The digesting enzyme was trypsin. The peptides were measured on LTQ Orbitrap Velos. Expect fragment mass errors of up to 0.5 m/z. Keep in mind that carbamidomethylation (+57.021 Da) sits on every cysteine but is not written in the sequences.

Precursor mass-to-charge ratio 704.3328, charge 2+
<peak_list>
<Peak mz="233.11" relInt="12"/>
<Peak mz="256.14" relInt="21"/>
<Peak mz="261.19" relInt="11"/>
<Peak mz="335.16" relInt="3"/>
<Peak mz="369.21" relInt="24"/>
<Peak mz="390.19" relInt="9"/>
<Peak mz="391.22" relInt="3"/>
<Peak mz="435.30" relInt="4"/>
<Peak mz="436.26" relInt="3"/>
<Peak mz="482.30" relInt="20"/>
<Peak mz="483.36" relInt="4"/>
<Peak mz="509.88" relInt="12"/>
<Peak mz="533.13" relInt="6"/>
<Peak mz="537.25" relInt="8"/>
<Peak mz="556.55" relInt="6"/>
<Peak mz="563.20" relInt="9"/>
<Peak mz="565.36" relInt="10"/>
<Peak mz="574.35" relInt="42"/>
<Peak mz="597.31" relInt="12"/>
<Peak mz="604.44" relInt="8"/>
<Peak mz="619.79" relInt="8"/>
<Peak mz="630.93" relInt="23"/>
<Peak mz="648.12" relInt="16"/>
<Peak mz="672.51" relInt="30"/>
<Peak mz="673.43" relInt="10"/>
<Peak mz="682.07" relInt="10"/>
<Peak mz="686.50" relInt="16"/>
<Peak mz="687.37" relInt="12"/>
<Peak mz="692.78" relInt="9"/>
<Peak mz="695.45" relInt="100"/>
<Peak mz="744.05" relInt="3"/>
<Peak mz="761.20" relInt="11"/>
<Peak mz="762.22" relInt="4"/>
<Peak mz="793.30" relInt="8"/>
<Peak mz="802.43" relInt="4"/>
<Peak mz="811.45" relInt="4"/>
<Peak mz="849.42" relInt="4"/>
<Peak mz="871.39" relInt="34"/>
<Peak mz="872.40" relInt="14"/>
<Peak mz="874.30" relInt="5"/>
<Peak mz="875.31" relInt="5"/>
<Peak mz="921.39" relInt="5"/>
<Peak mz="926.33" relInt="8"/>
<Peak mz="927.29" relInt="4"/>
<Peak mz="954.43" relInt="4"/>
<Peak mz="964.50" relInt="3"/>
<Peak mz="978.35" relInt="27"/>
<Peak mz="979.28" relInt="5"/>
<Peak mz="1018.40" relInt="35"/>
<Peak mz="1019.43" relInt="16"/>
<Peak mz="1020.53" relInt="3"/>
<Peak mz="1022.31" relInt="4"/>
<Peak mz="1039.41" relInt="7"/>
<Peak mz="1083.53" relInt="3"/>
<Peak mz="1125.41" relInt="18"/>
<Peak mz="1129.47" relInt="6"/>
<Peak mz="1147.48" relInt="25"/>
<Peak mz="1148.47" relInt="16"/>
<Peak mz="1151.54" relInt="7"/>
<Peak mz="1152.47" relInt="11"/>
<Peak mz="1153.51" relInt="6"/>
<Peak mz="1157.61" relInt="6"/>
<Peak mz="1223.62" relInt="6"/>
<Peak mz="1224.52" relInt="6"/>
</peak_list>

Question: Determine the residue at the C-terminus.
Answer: The residue is arginine (R).

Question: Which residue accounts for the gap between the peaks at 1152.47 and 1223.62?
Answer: The difference is 71.15, which corresponds to alanine (A), residue mass 71.04.

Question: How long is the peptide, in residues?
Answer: Residue count: 11.

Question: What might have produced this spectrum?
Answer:
1. FLEM[+15.9949]CNDLLAR[+10.0083] - very high, 99%

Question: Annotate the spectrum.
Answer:
233.11 a2
256.14 y2
261.19 b2
369.21 y3
390.19 b3
391.22 b3 isotope
482.30 y4
483.36 y4 isotope
509.88 y8++
537.25 b4
565.36 y9-H2O++
574.35 y9++
597.31 y5
630.93 y10++
695.45 prec-H2O++
793.30 b6-H2O
871.39 y7
872.40 y7 isotope
926.33 b7
927.29 b7 isotope
1018.40 y8
1019.43 y8 isotope
1022.31 b8-NH3
1039.41 b8
1129.47 y9-H2O
1147.48 y9
1148.47 y9 isotope
1152.47 b9
1153.51 b9 isotope
1223.62 b10
1224.52 b10 isotope

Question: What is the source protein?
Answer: Heat shock 70 kDa protein 4 (HSPA4, P34932), residues 306 to 316.

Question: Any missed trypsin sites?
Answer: Zero.

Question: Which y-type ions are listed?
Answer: y2, y3, y4, y5, y7, y8, y9 and y10.